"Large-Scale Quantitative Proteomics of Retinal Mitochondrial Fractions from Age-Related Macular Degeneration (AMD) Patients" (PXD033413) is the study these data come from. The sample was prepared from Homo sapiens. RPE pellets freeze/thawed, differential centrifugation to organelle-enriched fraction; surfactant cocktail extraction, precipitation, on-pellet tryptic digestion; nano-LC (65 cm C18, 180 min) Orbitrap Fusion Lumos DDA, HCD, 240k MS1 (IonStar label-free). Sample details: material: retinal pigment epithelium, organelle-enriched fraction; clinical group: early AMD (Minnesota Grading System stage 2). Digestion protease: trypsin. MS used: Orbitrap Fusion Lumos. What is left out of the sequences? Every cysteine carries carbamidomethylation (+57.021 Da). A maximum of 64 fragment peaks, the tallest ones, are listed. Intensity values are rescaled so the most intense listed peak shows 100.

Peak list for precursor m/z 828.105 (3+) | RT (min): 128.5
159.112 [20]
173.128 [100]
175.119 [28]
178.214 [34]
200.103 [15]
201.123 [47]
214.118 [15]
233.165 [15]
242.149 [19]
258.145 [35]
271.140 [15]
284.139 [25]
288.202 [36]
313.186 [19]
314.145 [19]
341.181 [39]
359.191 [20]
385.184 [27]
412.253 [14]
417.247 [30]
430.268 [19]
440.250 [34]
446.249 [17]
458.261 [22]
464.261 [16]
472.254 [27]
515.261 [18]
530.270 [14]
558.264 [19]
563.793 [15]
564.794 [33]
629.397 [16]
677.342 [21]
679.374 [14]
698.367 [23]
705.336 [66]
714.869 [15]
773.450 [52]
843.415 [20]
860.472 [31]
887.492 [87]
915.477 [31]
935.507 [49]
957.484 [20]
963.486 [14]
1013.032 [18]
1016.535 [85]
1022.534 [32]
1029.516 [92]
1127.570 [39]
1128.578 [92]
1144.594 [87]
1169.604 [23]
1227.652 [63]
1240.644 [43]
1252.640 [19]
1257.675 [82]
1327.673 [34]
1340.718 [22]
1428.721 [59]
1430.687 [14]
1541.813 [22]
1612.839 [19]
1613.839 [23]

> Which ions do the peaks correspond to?
- 472.254: y4
- 935.507: y8
- 1022.534: y9 +S
- 1169.604: y10 +F
- 1240.644: y11 +A
- 1327.673: y12 +S
- 1428.721: y13 +T
- 714.869: y13(2+)
- 1541.813: y14 +L
- 1612.839: y15 +A
- 963.486: y18(2+) +NAQ
- 1013.032: y19(2+) +V
- 201.123: b2 +SL
- 359.191: b4 +TG
- 458.261: b5 +V
- 341.181: b4-18
- 440.250: b5-18
- 173.128: a2
- 430.268: a5
- 258.145: int. TGV
- 271.140: int. AQA
- 313.186: int. VVN
- 314.145: int. NAQ
- 385.184: int. NAQA
- 464.261: int. PHTK
- 1613.839: y15 13C

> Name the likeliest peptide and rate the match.
SLTGVVNAQALTSAFSPHTKPWIG [secure, 98%]